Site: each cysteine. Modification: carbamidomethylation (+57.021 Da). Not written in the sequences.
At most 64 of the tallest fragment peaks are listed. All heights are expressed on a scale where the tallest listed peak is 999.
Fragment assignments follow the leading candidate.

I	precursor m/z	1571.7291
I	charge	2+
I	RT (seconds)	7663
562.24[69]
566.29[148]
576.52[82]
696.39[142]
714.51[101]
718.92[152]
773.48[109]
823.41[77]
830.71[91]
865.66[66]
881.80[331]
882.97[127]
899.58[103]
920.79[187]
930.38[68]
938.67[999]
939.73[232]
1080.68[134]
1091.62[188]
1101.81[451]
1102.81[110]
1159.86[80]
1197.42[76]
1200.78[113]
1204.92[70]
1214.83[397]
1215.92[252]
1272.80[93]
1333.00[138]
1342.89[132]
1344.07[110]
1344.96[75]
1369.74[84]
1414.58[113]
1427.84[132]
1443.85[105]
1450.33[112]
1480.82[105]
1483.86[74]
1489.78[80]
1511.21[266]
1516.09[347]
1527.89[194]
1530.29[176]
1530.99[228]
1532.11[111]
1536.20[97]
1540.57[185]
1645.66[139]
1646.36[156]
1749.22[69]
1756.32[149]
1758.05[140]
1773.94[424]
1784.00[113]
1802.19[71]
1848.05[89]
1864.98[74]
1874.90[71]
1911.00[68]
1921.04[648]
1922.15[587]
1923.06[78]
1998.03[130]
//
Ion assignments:
881.80: y7
938.67: y8
1101.81: y9
1214.83: y10
1342.89: y11
1443.85: y12
1530.99: y13
823.41: y14(2+)
1773.94: y15
1921.04: y16
865.66: b8
1369.74: b12
696.39: y5-17
576.52: b5-18
1091.62: b10-18
1480.82: b13-17
1784.00: b16-17
1911.00: b17-18
566.29: y4 or a5
882.97: y7 13C
939.73: y8 13C
1102.81: y9 13C
1215.92: y10 13C
1344.07: y11 13C
1532.11: y13 13C
1922.15: y16 13C
Possible peptides:
* FGLM[Oxidation]EDGVEDIFQDSTQLYGPAFPFFR	0.90
Monoisotopic mass: 3141.4430 Da | Error: +0.2 ppm | Bond coverage: 11 of 26 | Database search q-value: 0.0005 | Measured neutral mass: 3141.444 Da

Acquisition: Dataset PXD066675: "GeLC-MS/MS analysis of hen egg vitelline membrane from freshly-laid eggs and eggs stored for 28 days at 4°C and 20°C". Sample from Gallus gallus. Sample details: strain: Lohmann Tradition laying hens; material: egg vitelline membrane; time: 0 days (freshly laid); treatment: none (freshly laid). Proteins were proteolysed with trypsin. MS/MS acquired on LTQ Orbitrap Velos. Fragment masses are of low resolution, good to about 0.5 m/z.